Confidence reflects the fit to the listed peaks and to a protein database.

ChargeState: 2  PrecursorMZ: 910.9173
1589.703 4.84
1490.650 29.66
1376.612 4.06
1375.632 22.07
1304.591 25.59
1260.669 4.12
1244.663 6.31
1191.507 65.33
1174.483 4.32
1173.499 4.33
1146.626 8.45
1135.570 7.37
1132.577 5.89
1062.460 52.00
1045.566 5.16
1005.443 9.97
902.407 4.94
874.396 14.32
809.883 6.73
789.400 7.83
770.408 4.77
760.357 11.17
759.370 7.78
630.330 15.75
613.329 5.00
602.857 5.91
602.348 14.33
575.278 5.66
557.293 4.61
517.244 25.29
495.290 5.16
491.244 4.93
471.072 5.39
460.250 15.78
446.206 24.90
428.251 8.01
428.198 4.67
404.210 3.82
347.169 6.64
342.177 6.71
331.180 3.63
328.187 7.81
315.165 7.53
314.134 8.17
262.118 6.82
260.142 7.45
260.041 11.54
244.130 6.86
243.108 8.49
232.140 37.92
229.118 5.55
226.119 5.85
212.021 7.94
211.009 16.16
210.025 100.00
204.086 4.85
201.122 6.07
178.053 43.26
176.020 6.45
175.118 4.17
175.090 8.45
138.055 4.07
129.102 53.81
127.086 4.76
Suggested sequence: AMKDAIEGMNGQDLDGR 0.99
Error: +0.4 ppm | Matched intensity: 53% | Cleavages seen: 14 of 16 | Order not shown by the fragments: A1-M2, G11-Q12
Marked peaks: 175.090 [a_2]; 175.118 [y_1]; 201.122 [internal DL-28]; 229.118 [internal DL]; 232.140 [y_2]; 244.130 [internal KD]; 260.142 [internal MK]; 315.165 [internal KDA]; 331.180 [b_3]; 347.169 [y_3]; 428.198 [b_4-18]; 428.251 [internal KDAI]; 446.206 [b_4]; 460.250 [y_4]; 517.244 [b_5]; 575.278 [y_5]; 630.330 [b_6]; 759.370 [b_7]; 760.357 [y_7]; 809.883 [y_15^2]; 874.396 [y_8]; 902.407 [precursor-17^2]; 1005.443 [y_9]; 1062.460 [y_10]; 1173.499 [y_11-18]; 1174.483 [y_11-17]; 1191.507 [y_11]; 1304.591 [y_12]; 1375.632 [y_13]; 1490.650 [y_14]; 1589.703 [b_15]

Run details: This one is from Arabidopsis thaliana. Enzymatic digestion was performed using trypsin.